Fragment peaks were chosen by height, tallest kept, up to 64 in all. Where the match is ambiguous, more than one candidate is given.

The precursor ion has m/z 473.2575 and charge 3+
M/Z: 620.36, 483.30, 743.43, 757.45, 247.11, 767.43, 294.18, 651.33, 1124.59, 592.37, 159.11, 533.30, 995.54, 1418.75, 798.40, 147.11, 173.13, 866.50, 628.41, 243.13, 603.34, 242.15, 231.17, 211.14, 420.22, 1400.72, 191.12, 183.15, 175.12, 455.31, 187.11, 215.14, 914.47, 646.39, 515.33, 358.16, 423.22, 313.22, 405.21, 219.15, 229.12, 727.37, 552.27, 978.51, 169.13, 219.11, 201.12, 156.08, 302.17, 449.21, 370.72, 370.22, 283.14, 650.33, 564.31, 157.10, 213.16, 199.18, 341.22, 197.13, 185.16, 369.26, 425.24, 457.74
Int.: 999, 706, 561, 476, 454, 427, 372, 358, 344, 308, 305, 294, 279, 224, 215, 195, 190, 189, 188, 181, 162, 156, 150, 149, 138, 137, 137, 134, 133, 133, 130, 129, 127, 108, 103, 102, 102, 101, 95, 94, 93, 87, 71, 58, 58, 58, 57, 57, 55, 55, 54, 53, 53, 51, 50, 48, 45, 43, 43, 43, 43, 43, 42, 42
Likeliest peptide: RLVNHFVEEFK (0.99)
Molecular formula: C66H100N18O17; Calculated mass: 1416.7514 Da; Mass error: -0.5 ppm; Bond coverage: 8 of 10; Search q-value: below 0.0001; Protein's organism: Homo sapiens; Measured neutral mass: 1416.751 Da
Fragment assignments: 147.11 y1 +K, 294.18 y2 +F, 423.22 y3 +E, 552.27 y4 +E, 651.33 y5 +V, 798.40 y6 +F, 369.26 b3 +RLV, 483.30 b4 +N, 620.36 b5 +H, 767.43 b6 +F, 866.50 b7 +V, 995.54 b8 +E, 1124.59 b9 +E, 405.21 y3-18, 603.34 b5-17, 302.17 b5-17^2+, 425.24 b7-17^2+, 978.51 b8-17, 455.31 a4, 592.37 a5, 185.16 LV-28 internal, 201.12 VE-28 internal, 213.16 LV internal, 229.12 VE internal, 358.16 VEE internal

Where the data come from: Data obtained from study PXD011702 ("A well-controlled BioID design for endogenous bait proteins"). The biological source of the sample is Homo sapiens. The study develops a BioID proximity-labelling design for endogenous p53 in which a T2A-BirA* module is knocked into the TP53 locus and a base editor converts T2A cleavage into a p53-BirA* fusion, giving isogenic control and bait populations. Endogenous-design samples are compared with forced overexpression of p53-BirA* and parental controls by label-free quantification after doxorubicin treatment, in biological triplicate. Sample details: strain: HCT116; material: cells; treatment: doxorubicin and biotin; dose: doxorubicin 1 µM; biotin 50 µM; time: 24 h; medium: McCoy's 5A with dialyzed FBS; extract: streptavidin enrichment of biotinylated proteins. The protease used was trypsin. Analysis was carried out on Q Exactive. Note that fragments of known charge are reported as if singly charged.